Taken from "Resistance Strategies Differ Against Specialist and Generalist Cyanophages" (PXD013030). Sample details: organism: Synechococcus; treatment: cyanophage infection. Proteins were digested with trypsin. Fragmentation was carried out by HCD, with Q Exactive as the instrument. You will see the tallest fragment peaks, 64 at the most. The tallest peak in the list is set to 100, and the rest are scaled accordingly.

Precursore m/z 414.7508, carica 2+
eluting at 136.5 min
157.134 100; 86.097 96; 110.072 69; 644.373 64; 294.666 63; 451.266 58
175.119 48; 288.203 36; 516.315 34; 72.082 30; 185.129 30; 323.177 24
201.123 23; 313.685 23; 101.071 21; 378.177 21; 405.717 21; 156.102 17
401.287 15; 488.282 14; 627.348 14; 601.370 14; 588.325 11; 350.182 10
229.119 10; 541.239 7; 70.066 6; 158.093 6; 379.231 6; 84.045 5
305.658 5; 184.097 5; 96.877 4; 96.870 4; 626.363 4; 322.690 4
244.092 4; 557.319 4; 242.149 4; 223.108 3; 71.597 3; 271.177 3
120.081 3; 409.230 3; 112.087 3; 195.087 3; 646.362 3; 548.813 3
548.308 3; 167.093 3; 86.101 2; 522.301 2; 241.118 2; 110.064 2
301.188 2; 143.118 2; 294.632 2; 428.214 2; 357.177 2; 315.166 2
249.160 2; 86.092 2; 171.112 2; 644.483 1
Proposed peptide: ALQDLLR (confidence 0.99)
Theoretical neutral mass: 827.4865 Da
Precursor error: +0.7 ppm
Explained intensity: 56%
Stretches of unproven order: none
Peak assignments: imm(Q-NH3) 84.05; imm(L/I) 86.10; imm(Q) 101.07; imm(R-NH3) 112.09; a2 157.13; y1-NH3 158.09; y1 175.12; b2 185.13; int. DL-CO 201.12; int. DL 229.12; int. LQ 242.15; int. QD 244.09; y2-NH3 271.18; y2 288.20; y5-H2O^2+ 313.69; y5^2+ 322.69; int. LQD 357.18; y6^2+ 379.23; y3 401.29; b4 428.21; y4 516.32; y5-H2O 626.36; y5-NH3 627.35; y5 644.37